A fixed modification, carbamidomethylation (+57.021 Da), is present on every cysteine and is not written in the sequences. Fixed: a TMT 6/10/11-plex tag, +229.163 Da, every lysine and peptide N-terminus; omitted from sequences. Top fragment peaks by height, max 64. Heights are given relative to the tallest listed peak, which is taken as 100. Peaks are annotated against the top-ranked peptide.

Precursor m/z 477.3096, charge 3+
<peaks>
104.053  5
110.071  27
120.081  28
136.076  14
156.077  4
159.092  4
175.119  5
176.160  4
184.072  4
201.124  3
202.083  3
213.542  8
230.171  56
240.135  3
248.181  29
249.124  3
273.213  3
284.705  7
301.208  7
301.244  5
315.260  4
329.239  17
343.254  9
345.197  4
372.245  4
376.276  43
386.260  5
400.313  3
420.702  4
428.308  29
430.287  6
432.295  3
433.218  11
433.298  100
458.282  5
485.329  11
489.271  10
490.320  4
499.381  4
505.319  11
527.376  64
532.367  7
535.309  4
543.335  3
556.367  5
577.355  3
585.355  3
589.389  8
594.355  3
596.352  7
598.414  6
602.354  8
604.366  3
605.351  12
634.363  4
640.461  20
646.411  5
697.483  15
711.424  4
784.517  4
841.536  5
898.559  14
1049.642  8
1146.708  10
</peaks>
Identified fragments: 433.298 [y2], 527.376 [b3], 230.171 [whole tag], 376.276 [y1], 428.308 [b2], 640.461 [b4], 329.239 [b1], 697.483 [b5], 898.559 [b8], 589.389 [y4], 532.367 [y3], 301.244 [a1], 841.536 [b7], 646.411 [y5], 499.381 [a3], 184.072 [internal-GSG-H2O], 784.517 [b6], 202.083 [internal-GSG], 400.313 [a2]
Proposed sequence: VVVLGSGGVGK, probability 99%
PTMs: only the fixed ones
Monoisotopic mass: 1428.9070 Da
Intensity explained: 56%
Precursor neutral mass: 1428.907 Da
Order taken from the database: none

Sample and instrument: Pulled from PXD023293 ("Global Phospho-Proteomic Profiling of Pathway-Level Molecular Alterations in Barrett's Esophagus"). The sample was taken from Homo sapiens. Conditions of this sample: material: esophageal biopsy; multiplexed: Barrett's esophagus, paired adjacent normal and non-Barrett's control biopsies. The protease here was trypsin. The spectra were recorded on Q Exactive HF-X. Fragment m/z values are singly charged equivalents where a charge could be assigned, and as recorded otherwise.